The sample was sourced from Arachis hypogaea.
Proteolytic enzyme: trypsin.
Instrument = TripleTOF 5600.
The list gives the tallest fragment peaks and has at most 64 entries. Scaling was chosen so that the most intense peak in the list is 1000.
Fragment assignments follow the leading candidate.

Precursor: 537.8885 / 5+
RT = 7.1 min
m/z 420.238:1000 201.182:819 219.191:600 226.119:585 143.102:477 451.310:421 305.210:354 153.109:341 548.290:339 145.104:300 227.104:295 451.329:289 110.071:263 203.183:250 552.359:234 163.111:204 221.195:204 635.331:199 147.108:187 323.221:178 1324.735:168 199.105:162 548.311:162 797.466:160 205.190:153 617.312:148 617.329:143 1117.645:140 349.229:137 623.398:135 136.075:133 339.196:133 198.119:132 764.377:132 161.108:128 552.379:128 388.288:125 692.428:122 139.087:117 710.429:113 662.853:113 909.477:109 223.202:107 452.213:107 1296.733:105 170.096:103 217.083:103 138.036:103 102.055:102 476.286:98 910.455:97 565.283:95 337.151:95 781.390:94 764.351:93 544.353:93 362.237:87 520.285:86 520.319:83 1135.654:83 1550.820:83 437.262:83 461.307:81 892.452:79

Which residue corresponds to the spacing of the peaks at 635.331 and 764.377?
The residue mass of glutamate (E) is 129.043, which matches the gap of 129.046.

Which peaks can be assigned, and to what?
  102.055 immonium E
  305.210 cleaved tag
  420.238 b1
  451.310 y1
  452.213 PEPQ internal
  548.290 b2
  552.359 y2
  617.312 b3-H2O
  623.398 y3
  635.331 b3
  662.853 b6 2+
  692.428 y4-H2O
  710.429 y4
  764.377 b4
  797.466 y5
  1117.645 y8-H2O
  1135.654 y8
  1296.733 a6
  1324.735 b6
  1550.820 b8

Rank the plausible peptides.
[iTRAQ8plex]-DQSEQK[iTRAQ8plex]PEPQLSSATK[iTRAQ8plex]
Confidence: near certain, 99%
Could also be: n/a

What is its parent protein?
Pentacotripeptide-repeat region of PRORP domain-containing protein (Ahy_B09g100236, A0A444XX80), residues 368 to 383 (not unique: other genes encoding it, 1).

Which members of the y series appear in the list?
y1, y2, y3, y4, y5 and y8.

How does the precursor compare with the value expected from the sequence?
m/z (calc) = 537.9023; error = -25.6 ppm.